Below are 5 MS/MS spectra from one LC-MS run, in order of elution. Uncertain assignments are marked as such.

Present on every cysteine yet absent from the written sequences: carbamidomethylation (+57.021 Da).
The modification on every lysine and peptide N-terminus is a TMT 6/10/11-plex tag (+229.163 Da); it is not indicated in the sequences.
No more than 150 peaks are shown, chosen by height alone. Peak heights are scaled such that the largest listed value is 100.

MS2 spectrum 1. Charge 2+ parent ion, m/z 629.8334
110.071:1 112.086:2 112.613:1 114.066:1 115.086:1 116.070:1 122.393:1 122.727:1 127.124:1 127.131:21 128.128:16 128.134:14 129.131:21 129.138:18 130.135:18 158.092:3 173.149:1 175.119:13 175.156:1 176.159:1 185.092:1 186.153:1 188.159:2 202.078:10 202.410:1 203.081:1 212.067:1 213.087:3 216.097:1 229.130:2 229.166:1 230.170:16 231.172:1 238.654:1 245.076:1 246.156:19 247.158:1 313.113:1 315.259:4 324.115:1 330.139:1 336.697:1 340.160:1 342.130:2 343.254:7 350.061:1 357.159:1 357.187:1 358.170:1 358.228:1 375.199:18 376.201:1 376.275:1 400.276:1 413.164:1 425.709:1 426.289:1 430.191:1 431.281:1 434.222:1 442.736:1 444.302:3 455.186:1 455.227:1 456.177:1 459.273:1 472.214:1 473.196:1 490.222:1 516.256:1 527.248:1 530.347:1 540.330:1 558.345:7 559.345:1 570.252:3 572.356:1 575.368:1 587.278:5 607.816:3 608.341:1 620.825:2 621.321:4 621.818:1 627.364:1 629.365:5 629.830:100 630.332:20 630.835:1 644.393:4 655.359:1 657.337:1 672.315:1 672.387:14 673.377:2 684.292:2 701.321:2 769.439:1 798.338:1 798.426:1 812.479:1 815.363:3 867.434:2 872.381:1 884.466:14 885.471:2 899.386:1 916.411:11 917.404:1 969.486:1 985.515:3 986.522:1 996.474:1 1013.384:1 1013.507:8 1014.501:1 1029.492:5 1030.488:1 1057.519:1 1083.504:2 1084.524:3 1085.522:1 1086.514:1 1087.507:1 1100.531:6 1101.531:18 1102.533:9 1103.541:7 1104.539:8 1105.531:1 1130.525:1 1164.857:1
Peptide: LTNNPDEAR [99%]
Ions assigned: 175.12 y1, 246.16 y2, 375.20 y3, 490.22 y4, 587.28 y5, 701.32 y6, 815.36 y7, 916.41 y8, 343.25 b1, 444.30 b2, 558.35 b3, 672.39 b4, 769.44 b5, 884.47 b6, 1013.51 b7, 158.09 y1-NH3, 229.13 y2-NH3, 357.19 y3-H2O, 358.17 y3-NH3, 472.21 y4-H2O, 473.20 y4-NH3, 570.25 y5-NH3, 684.29 y6-NH3, 798.34 y7-NH3, 899.39 y8-NH3, 426.29 b2-H2O, 540.33 b3-H2O, 655.36 b4-NH3, 867.43 b6-NH3, 996.47 b7-NH3, 315.26 a1, 530.35 a3, 644.39 a4, 985.52 a7, 620.83 prec-H2O++, 621.32 prec-NH3++, 629.83 prec++, 185.09 internal-PD-CO, 213.09 internal-PD, 216.10 internal-TN, 245.08 internal-DE, 330.14 internal-TNN, 342.13 internal-PDE, 413.16 internal-PDEA, 112.09 imm(R-NH3), 230.17 intact tag, 127.12 reporter, 127.13 reporter, 128.13 reporter, 128.13 reporter, 129.13 reporter, 129.14 reporter, 130.14 reporter, 231.17 intact tag isotope, 247.16 y2 isotope, 376.20 y3 isotope, 559.35 b3 isotope, 621.82 prec-NH3++ isotope, 630.33 prec++ isotope, 630.84 prec++ 2nd isotope, 885.47 b6 isotope, 986.52 a7 isotope

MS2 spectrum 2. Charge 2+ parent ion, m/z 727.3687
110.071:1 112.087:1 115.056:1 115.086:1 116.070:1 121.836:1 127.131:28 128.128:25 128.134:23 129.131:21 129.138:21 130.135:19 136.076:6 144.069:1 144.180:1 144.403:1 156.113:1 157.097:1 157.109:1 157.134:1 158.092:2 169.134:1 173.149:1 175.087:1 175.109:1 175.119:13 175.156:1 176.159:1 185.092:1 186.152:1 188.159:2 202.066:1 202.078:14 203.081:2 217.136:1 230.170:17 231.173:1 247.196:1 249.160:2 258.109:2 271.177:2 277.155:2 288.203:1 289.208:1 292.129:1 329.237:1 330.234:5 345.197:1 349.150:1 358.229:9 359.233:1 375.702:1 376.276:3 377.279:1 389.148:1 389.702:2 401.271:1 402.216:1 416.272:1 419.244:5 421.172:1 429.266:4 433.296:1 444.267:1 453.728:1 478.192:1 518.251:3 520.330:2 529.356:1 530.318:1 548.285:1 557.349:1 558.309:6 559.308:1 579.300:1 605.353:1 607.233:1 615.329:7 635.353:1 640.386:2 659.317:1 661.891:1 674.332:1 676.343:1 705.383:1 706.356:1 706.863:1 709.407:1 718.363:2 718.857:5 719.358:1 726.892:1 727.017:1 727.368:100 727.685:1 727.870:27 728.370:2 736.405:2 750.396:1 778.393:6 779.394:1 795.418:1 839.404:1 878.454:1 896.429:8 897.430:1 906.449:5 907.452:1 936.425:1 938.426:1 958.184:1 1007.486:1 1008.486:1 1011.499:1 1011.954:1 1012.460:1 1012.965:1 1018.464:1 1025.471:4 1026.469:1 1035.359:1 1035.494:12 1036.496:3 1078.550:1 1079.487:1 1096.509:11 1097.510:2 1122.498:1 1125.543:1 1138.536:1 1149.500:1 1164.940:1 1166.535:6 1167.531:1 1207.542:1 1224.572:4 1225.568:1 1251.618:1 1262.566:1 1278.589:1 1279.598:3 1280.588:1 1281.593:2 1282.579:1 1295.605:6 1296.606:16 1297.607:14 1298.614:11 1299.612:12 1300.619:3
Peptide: QAEGYQEMIR [99%]
Ions assigned: 175.12 y1, 288.20 y2, 419.24 y3, 548.29 y4, 676.34 y5, 839.40 y6, 896.43 y7, 1025.47 y8, 1096.51 y9, 358.23 b1, 429.27 b2, 558.31 b3, 615.33 b4, 778.39 b5, 906.45 b6, 1035.49 b7, 1166.54 b8, 157.11 y1-H2O, 158.09 y1-NH3, 271.18 y2-NH3, 402.22 y3-NH3, 659.32 y5-NH3, 1079.49 y9-NH3, 1018.46 b7-NH3, 1149.50 b8-NH3, 330.23 a1, 401.27 a2, 530.32 a3, 750.40 a5, 878.45 a6, 1138.54 a8, 718.36 prec-H2O++, 718.86 prec-NH3++, 727.37 prec++, 258.11 internal-QE, 292.13 internal-YQ, 349.15 internal-GYQ, 389.15 internal-QEM, 421.17 internal-YQE, 478.19 internal-EGYQ, 112.09 imm(R-NH3), 136.08 imm(Y), 230.17 intact tag, 127.13 reporter, 128.13 reporter, 128.13 reporter, 129.13 reporter, 129.14 reporter, 130.14 reporter, 231.17 intact tag isotope, 289.21 y2 isotope, 359.23 b1 isotope, 559.31 b3 isotope, 719.36 prec-NH3++ isotope, 727.87 prec++ isotope, 728.37 prec++ 2nd isotope, 779.39 b5 isotope, 897.43 y7 isotope, 907.45 b6 isotope, 1026.47 y8 isotope, 1036.50 b7 isotope, 1097.51 y9 isotope, 1167.53 b8 isotope

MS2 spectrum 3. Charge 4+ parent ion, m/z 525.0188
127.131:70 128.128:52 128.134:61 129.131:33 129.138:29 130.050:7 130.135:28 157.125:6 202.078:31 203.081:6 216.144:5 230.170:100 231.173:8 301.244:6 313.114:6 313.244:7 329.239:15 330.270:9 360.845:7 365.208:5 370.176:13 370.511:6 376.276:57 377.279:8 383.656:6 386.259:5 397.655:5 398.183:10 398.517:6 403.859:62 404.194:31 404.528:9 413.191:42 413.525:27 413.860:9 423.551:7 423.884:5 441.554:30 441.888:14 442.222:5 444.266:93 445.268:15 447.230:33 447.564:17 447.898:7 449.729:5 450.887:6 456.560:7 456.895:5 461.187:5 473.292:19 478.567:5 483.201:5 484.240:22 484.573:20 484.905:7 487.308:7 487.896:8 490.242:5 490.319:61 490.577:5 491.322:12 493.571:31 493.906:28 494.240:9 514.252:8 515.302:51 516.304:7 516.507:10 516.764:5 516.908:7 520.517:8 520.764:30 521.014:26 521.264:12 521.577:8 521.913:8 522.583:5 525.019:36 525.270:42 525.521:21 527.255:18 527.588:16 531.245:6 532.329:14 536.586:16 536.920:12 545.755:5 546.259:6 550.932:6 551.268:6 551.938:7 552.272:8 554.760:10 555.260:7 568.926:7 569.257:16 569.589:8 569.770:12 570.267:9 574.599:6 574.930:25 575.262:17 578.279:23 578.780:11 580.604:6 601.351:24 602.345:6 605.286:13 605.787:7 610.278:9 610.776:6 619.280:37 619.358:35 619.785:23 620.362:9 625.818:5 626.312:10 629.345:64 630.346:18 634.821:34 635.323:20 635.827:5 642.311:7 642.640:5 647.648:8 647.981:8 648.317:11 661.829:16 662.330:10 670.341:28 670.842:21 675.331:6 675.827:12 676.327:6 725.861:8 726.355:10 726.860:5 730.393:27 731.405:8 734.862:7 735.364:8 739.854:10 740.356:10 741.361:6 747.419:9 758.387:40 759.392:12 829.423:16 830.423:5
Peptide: VDANEAIQEIQENK plus a calcium ion in place of two protons (+37.947 Da), site not determined [90%]
Ions assigned: 376.28 y1, 490.32 y2, 619.36 y3, 747.42 y4, 514.25 y6++, 578.28 y7++, 634.82 y8++, 670.34 y9++, 734.86 y10++, 329.24 b1, 444.27 b2, 515.30 b3, 629.35 b4, 758.39 b5, 829.42 b6, 473.29 y2-NH3, 601.35 y3-H2O, 730.39 y4-NH3, 365.21 y4-H2O++, 569.77 y7-NH3++, 625.82 y8-H2O++, 626.31 y8-NH3++, 661.83 y9-NH3++, 725.86 y10-H2O++, 726.36 y10-NH3++, 301.24 a1, 487.31 a3, 520.52 prec-H2O++++, 520.76 prec-NH3++++, 525.02 prec++++, 230.17 intact tag, 127.13 reporter, 128.13 reporter, 128.13 reporter, 129.13 reporter, 129.14 reporter, 130.14 reporter, 231.17 intact tag isotope, 377.28 y1 isotope, 445.27 b2 isotope, 491.32 y2 isotope, 516.30 b3 isotope, 521.01 prec-NH3++++ isotope, 521.26 prec-NH3++++ 2nd isotope, 525.27 prec++++ isotope, 525.52 prec++++ 2nd isotope, 570.27 y7-NH3++ isotope, 578.78 y7++ isotope, 620.36 y3 isotope, 630.35 b4 isotope, 635.32 y8++ isotope, 635.83 y8++ 2nd isotope, 662.33 y9-NH3++ isotope, 670.84 y9++ isotope, 726.86 y10-NH3++ isotope, 735.36 y10++ isotope, 759.39 b5 isotope, 830.42 b6 isotope

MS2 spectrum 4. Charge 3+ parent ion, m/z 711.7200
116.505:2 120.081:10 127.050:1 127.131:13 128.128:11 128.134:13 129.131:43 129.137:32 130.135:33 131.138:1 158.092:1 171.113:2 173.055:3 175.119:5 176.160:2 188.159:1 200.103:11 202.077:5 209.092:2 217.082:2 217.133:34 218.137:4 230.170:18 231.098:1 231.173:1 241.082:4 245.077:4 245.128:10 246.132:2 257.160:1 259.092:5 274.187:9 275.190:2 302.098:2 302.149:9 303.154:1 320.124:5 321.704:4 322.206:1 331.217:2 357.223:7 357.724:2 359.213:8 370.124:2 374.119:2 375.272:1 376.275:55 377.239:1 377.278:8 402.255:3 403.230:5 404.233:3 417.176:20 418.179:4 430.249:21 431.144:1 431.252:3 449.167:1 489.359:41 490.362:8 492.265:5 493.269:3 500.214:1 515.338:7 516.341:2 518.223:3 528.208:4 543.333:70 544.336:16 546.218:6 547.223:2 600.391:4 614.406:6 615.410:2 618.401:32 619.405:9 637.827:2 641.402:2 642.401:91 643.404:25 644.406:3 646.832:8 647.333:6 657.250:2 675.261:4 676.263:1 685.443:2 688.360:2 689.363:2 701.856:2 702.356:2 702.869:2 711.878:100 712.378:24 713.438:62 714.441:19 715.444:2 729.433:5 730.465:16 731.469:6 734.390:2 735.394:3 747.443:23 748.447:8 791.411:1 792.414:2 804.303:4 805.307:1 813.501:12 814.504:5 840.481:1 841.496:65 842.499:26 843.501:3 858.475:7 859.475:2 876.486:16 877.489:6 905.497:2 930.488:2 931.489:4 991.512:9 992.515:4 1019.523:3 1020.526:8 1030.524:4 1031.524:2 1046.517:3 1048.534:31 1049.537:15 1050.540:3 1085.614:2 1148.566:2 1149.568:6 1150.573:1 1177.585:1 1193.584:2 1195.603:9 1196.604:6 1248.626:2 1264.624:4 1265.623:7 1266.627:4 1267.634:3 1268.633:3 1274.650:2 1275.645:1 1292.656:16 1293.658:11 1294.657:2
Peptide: unidentified

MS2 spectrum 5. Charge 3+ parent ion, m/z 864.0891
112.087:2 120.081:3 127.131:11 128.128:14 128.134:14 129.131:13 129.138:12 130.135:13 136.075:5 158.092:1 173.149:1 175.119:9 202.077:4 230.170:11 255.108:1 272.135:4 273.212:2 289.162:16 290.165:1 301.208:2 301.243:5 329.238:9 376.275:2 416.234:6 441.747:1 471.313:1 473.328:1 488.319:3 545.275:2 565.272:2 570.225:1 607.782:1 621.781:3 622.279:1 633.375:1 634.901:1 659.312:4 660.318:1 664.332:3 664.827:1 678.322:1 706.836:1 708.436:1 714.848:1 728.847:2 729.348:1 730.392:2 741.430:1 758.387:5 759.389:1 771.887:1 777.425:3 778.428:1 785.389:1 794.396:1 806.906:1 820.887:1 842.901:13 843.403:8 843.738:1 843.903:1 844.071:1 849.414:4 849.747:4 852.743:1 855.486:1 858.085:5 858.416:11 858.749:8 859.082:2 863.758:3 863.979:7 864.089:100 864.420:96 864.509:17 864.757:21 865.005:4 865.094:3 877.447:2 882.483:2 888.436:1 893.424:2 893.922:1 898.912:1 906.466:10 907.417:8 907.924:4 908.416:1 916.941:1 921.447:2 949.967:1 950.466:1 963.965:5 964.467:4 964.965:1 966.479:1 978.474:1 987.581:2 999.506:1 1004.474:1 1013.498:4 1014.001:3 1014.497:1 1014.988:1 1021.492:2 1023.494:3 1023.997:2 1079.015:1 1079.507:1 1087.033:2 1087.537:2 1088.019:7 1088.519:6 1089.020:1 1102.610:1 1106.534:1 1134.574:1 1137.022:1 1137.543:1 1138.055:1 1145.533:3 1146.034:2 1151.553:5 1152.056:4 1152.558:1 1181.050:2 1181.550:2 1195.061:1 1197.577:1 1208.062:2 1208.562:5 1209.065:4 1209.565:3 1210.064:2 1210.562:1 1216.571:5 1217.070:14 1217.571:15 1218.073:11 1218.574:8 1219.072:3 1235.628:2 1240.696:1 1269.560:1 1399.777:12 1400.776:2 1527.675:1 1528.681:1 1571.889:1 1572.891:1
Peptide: no reliable match

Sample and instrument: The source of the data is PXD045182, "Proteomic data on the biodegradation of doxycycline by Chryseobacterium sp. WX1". Sample: Chryseobacterium sp. P567. Sample conditions: strain: WX1; material: cells; time: 24 h; medium: doxycycline degradation medium. Cleavage enzyme: trypsin. MS instrument: Orbitrap Exploris 480 | fragmentation: HCD.